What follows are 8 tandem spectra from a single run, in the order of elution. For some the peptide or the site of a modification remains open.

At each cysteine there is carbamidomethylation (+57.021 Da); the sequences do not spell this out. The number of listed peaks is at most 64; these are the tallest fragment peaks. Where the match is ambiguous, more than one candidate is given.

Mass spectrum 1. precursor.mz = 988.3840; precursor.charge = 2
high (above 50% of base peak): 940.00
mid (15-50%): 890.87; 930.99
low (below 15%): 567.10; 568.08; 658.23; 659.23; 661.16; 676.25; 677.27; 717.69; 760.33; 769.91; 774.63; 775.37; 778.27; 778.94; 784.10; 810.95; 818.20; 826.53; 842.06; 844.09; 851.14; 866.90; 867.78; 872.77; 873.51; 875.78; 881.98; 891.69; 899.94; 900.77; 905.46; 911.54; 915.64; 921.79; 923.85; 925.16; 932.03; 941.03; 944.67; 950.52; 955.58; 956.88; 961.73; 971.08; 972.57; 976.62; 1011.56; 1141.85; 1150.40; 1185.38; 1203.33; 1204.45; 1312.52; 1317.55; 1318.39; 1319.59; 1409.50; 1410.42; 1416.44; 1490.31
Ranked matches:
1) WGS(+79.97)RPS(+79.97)SSKS(+79.97)DTALEK - 0.15
2) WGS(+79.97)RPSS(+79.97)SKS(+79.97)DTALEK - 0.15
3) WGS(+79.97)RPSSS(+79.97)KS(+79.97)DTALEK - 0.15
4) WGS(+79.97)RPS(+79.97)S(+79.97)SKSDTALEK - 0.10
The doubt is over which residue is modified.
Ions assigned, taking the likeliest candidate: y_6 (676.25), y_6+i (677.27), b_14-H2O^2 or b_14-NH3^2 (842.06), y_12 (1409.50), y_12+i (1410.42)

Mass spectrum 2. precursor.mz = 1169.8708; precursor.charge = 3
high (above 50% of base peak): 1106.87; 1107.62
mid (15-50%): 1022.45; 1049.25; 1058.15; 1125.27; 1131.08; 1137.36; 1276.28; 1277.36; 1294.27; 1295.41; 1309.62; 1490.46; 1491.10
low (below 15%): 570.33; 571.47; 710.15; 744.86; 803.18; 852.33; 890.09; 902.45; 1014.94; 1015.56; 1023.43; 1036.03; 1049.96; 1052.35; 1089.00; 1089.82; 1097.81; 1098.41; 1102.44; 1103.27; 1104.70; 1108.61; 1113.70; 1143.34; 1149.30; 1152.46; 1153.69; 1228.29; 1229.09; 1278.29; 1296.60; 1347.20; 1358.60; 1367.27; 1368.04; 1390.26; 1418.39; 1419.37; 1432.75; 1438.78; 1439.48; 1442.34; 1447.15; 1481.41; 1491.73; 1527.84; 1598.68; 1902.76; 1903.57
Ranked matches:
1) LAQTLSCDYNQPSPEVVSVAASS(+79.97)PTSS(+79.97)PPTKK at M+1 - 0.35
2) LAQTLSCDYNQPSPEVVS(+79.97)VAASSPTSS(+79.97)PPTKK at M+1 - 0.10
3) LAQTLSCDYNQPSPEVVSVAASSPTS(+79.97)S(+79.97)PPTKK at M+1 - 0.10
4) LAQTLSCDYNQPSPEVVSVAAS(+79.97)SPTSS(+79.97)PPTKK at M+1 - 0.05
The doubt is over which residue is modified.
Ions assigned, taking the likeliest candidate: y_5 (570.33), y_5+i (571.47), y_14-H3PO4^2 or y_13^2 (710.15), y_16-H3PO4^2 or y_15^2 (803.18), y_16^2 (852.33), y_19^2 (1014.94), y_9 (1022.45), y_9+i (1023.43), b_19-H2O^2 (1036.03), b_9 (1052.35), y_21-H3PO4^2 or y_20^2 (1058.15), y_21-NH3^2 or y_21-H2O^2 (1098.41), y_21^2 (1106.87), prec-H3PO4^3 (1137.36), b_10-NH3 (1149.30), y_23^2 (1228.29), y_11 (1276.28), b_11-NH3 (1277.36), b_11-NH3+i (1278.29), b_11 (1294.27), b_11+i (1295.41), y_24^2 (1309.62), y_25^2 (1367.27), y_13 (1418.39), y_13+i (1419.37), y_26^2 (1447.15), y_27^2 (1491.10), b_17 (1902.76), b_17+i (1903.57)

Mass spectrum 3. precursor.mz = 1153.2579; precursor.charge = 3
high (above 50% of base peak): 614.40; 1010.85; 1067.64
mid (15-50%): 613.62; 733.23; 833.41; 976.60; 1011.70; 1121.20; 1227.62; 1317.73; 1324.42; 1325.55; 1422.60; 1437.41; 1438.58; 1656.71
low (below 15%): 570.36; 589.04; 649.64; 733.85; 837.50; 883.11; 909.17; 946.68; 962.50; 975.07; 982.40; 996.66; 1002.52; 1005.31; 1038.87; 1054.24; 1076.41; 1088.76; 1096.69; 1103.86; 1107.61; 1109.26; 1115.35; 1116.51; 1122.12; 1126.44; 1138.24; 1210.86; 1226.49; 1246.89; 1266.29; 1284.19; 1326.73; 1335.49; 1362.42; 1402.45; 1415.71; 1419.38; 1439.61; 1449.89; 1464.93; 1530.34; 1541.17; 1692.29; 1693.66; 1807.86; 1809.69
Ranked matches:
1) SQPSSQPLQSGQVLPSATPTPAAPPTSQ(+0.98)QELQAK - 0.20
2) SQPSSQPLQSGQVLPSATPTPAAPPTSQQ(+0.98)ELQAK - 0.20
3) SQPSSQPLQSGQVLPSATPTPAAPPTSQQELQ(+0.98)AK - 0.20
The doubt is over which residue is modified.
Ions assigned, taking the likeliest candidate: y_11^2 (614.40), y_12^2 (649.64), y_14^2 (733.85), y_17^2 (883.11), y_19^2 (962.50), b_20^2 (996.66), y_20^2 (1010.85), y_21^2 (1067.64), y_11 (1227.62), b_13 (1324.42), b_28-H2O^2 (1362.42), y_28^2 (1422.60), b_14 (1437.41), b_14+i (1438.58), b_33^2 (1656.71)

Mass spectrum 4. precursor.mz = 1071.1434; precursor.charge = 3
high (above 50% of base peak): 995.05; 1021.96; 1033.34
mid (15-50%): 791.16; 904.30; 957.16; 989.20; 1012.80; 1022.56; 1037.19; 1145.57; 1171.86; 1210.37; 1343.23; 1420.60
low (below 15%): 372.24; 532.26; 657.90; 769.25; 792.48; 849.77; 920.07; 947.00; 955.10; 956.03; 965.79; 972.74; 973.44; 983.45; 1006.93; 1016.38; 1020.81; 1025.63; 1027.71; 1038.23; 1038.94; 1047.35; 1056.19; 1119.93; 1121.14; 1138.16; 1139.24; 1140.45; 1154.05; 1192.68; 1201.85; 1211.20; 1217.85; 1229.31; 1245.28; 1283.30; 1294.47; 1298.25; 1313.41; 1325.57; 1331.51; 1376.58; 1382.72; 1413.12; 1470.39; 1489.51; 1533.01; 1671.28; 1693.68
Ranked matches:
1) (+43.01)-ADPSLNDNPTACPHCASSQAGLLCVCPAGK - 0.35
Ions assigned: y_4 (372.24), y_5 (532.26), y_7 (791.16), y_8 (904.30), y_18^2 (957.16), y_28^3 (995.05), y_29^3 (1033.34), y_19^2 (1037.19), y_11 (1145.57), y_22^2 (1171.86), b_23-H2O^2 (1201.85), b_25-H2O^2 (1331.51), y_25^2 (1343.23), b_26^2 (1420.60), b_29^2 (1533.01), b_15 (1693.68)

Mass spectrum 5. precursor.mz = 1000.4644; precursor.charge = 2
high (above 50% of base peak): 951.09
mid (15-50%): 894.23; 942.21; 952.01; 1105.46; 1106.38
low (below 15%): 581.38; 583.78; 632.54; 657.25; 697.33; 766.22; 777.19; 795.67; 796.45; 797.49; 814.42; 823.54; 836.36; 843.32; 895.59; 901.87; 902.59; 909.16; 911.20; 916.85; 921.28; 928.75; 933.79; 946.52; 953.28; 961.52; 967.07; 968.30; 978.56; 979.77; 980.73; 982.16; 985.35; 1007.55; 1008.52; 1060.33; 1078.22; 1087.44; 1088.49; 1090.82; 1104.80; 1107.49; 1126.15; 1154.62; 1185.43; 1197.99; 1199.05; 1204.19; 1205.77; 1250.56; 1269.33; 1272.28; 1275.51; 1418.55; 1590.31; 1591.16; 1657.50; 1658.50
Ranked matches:
1) LKS(+79.97)PSMAVPSPGWVAS(+79.97)PK at M+1 - 0.80
2) LKSPS(+79.97)MAVPSPGWVAS(+79.97)PK at M+1 - 0.05
The doubt is over which residue is modified.
Protein: B-cell CLL/lymphoma 9-like protein (Bcl9l, Q67FY2) | Residues: 992-1009
Ions assigned, taking the likeliest candidate: b_7-H3PO4 (697.33), b_7-H2O (777.19), y_15^2 (795.67), b_8-H3PO4 (796.45), b_8-H3PO4+i (797.49), b_8 (894.23), y_8 (921.28), prec-H3PO4^2 (951.09), y_10-H3PO4 (1007.55), b_10-H2O (1060.33), y_10-H2O (1087.44), y_10 (1105.46), y_12 (1275.51), b_13 (1418.55), b_16-H3PO4 (1657.50), b_16-H3PO4+i (1658.50)

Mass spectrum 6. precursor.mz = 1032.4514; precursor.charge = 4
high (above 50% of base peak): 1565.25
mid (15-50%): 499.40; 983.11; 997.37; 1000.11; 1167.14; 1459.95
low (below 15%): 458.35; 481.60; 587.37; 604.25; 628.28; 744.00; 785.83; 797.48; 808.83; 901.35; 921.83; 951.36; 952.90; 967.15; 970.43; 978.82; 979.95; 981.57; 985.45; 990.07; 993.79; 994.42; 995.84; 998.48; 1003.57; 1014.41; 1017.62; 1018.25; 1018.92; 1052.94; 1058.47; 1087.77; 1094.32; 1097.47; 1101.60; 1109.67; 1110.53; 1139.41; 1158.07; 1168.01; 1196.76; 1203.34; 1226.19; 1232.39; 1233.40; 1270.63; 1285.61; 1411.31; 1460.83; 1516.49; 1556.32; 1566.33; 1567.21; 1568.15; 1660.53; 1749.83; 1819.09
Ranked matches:
1) ADPQDLADPQDRGDS(+79.97)QDMPSLPGTSDEPIPSGQPVCPR at M+1 - 0.70
2) ADPQDLADPQDRGDSQDMPSLPGTS(+79.97)DEPIPSGQPVCPR at M+1 - 0.05
3) ADPQDLADPQDRGDSQDMPS(+79.97)LPGTSDEPIPSGQPVCPR at M+1 - 0.05
The doubt is over which residue is modified.
Protein: Germ cell nuclear acidic protein (Gcna, A0A1D9BZF0) | Residues: 435-472
Ions assigned, taking the likeliest candidate: y_9^2 (499.40), y_5 (628.28), b_17^2 (952.90), y_9 or y_19^2 (997.37), b_19-H3PO4^2 or b_18^2 (1018.25), b_21-H2O^2 (1158.07), b_21^2 (1167.14), b_24-H2O^2 (1285.61), b_27-H3PO4^2 (1411.31), b_28-H3PO4^2 or b_27^2 (1459.95), b_29-H3PO4^2 (1516.49), b_29-H2O^2 (1556.32), b_29^2 (1565.25)

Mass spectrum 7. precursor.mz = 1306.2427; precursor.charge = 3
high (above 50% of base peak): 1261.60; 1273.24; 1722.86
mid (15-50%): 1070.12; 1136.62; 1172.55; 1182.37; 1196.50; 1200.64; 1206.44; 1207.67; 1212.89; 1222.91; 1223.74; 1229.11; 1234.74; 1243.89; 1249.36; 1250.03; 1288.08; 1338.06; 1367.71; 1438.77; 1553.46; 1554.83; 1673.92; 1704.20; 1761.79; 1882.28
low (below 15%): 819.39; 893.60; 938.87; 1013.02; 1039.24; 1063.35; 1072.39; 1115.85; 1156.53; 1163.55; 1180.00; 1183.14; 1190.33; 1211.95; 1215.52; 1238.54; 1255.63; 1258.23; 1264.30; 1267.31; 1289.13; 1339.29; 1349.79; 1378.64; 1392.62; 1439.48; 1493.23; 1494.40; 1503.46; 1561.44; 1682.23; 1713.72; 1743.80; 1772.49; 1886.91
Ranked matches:
1) LASSLPQTLKEESTSAENM(+15.99)SLETLRNS(+79.97)S(+79.97)PEDLFD at M+1 - 0.85
2) LASSLPQTLKEESTSAENM(+15.99)SLET(+79.97)LRNSS(+79.97)PEDLFD at M+1 - 0.05
The doubt is over which residue is modified.
Mods: oxidation on M19, phosphorylation on S27 and phosphorylation on S28 | Protein: DNA repair protein XRCC4 (Xrcc4, Q924T3) | Residues: 293-326
Ions assigned, taking the likeliest candidate: b_9-H2O (893.60), y_17^2 (1072.39), y_19^2 (1172.55), b_22^2 (1182.37), b_32^3 (1212.89), prec-H3PO4^3 (1273.24), y_24^2 (1439.48), y_25^2 (1503.46), y_12 (1553.46), b_15-H2O (1554.83), y_27-H3PO4^2 (1561.44), y_29-H3PO4^2 or y_28^2 (1673.92), b_30^2 (1704.20), y_29^2 (1722.86), b_31^2 (1761.79), b_18 (1886.91)

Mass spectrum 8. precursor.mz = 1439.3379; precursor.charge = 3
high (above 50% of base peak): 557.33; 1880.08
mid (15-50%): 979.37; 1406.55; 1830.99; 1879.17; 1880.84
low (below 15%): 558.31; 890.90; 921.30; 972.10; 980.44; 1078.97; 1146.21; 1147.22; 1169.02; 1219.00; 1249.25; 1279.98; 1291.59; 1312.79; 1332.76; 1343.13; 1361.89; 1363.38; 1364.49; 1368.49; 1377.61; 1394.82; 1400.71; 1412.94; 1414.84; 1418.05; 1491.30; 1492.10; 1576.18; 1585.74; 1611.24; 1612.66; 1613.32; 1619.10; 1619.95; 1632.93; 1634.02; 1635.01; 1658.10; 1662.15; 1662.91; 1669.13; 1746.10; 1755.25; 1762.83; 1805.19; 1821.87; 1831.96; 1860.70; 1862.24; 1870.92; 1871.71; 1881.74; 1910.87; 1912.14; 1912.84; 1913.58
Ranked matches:
1) YSLQPWQSTPFEQVSVTPDHDPAAAAASWS(+79.97)PPIDPPTSR at M+2 - 0.35
2) YSLQPWQSTPFEQ(+0.98)VSVTPDHDPAAAAASWS(+79.97)PPIDPPTSR at M+1 - 0.30
3) YSLQ(+0.98)PWQSTPFEQVSVTPDHDPAAAAASWS(+79.97)PPIDPPTSR at M+1 - 0.10
4) YSLQPWQ(+0.98)STPFEQVSVTPDHDPAAAAASWS(+79.97)PPIDPPTSR at M+1 - 0.10
The extra dalton could be deamidation or an isotope peak.
Protein: Acrosomal protein KIAA1210 (Kiaa1210, E9Q0C6) | Residues: 1015-1053
Ions assigned, taking the likeliest candidate: y_5 (557.33), y_5+i (558.31), y_9 (979.37), y_9+i (980.44), y_23^2 (1219.00), y_26-H3PO4^2 (1312.79), b_30-H3PO4^2 (1619.10), b_33^2 (1821.87), b_16-NH3 (1860.70), b_34^2 or b_35-H3PO4^2 (1879.17), y_35^2 (1912.14)

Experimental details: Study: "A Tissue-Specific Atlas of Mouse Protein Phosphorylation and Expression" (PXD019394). The sample was taken from Mus musculus. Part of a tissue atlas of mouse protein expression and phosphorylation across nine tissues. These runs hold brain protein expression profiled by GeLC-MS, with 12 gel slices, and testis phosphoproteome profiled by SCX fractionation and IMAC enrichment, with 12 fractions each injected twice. Recorded for this sample: run type: fraction series; material: testis; extract: phosphopeptides, SCX-IMAC enrichment; fraction: 5. For digestion, trypsin was used. Setup: LTQ Orbitrap, CID. Fragment masses are of low resolution, good to about 0.5 m/z.